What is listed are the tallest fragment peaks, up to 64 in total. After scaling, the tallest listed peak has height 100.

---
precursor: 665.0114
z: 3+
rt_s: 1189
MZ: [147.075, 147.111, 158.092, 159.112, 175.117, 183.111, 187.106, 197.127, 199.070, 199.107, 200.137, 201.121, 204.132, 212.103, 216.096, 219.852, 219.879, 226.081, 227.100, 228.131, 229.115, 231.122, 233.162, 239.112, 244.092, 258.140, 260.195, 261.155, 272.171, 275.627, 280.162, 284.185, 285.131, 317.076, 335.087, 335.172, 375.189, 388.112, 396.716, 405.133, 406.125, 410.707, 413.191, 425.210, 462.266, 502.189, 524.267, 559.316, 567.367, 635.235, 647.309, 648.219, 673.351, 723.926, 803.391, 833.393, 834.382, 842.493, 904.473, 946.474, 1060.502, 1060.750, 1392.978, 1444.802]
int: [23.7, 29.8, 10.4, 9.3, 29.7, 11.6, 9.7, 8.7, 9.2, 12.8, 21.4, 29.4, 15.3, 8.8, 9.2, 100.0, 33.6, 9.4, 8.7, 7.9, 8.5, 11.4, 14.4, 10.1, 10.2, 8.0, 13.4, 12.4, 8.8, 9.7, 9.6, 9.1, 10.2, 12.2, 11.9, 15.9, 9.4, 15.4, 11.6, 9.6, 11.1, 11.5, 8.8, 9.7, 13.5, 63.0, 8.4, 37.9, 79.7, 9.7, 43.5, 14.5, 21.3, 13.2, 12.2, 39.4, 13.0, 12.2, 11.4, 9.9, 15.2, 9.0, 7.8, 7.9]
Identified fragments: 833.393 y7; 559.316 y5; 175.117 y1; 200.137 b2; 673.351 y6; 1060.502 y9; 462.266 y4; 803.391 b7-NH3; 183.111 b2-NH3; 410.707 b7²⁺; 158.092 y1-NH3; 946.474 y8; 280.162 y5²⁺; 375.189 b6²⁺; 413.191 HFQ internal; 524.267 b9²⁺
Match: AKHFQHALNIC(+57.02)NPSSLR (99%)
PTMs: carbamidomethylation on C11; Error: +0.6 ppm; Cleavages seen: 10 of 16; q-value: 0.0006; Source protein: Putative cell division cycle ATPase (PF07_0047, P46468); Location: 906-922; Taxon: Plasmodium falciparum; Observed mass: 1992.012 Da

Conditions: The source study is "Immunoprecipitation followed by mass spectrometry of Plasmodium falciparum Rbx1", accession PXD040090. The sample is from Plasmodium falciparum 3D7. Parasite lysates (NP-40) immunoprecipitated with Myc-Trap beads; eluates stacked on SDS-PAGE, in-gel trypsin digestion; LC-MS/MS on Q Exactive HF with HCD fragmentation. The sample: genotype: episomal PfRbx1-myc expression; treatment: Myc-Trap immunoprecipitation; extract: anti-Myc immunoprecipitate eluate. The proteins were cleaved with trypsin. Fragmentation by HCD; spectra measured on Q Exactive HF.